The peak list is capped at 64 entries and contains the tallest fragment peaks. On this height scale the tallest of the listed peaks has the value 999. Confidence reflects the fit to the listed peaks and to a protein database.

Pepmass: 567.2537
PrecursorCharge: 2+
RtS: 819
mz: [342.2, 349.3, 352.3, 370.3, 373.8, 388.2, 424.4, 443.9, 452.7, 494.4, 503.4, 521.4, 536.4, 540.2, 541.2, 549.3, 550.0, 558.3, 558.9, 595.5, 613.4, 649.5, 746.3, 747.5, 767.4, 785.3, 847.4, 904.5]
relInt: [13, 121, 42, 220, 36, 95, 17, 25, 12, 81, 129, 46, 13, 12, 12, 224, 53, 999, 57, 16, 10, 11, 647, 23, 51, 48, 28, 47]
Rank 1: GATGTPQGDC(pam)R - 75%
Identified fragments: 349.3 = y2+, 370.3 = b5-H2O+, 373.8 = y6++, 388.2 = b5+, 443.9 = y8-H2O++, 494.4 = y9-H2O++, 503.4 = y9++, 521.4 = y4+, 558.3 = parent-H2O++, 613.4 = b7+, 746.3 = y6+, 747.5 = y6+ iso1, 767.4 = b9-H2O+, 785.3 = b9+, 847.4 = y7+, 904.5 = y8+

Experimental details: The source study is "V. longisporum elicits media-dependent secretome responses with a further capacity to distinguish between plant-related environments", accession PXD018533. The sample was taken from Verticillium longisporum. Conditions of this sample: strain: Vl43; material: culture supernatant (exoproteome); medium: simulated xylem medium; time: 4 days in test medium after 4 days pre-culture. The protease here was trypsin. Instrument and fragmentation method: LTQ Orbitrap Velos, CID. The fragment scans are low resolution (about ±0.5 m/z).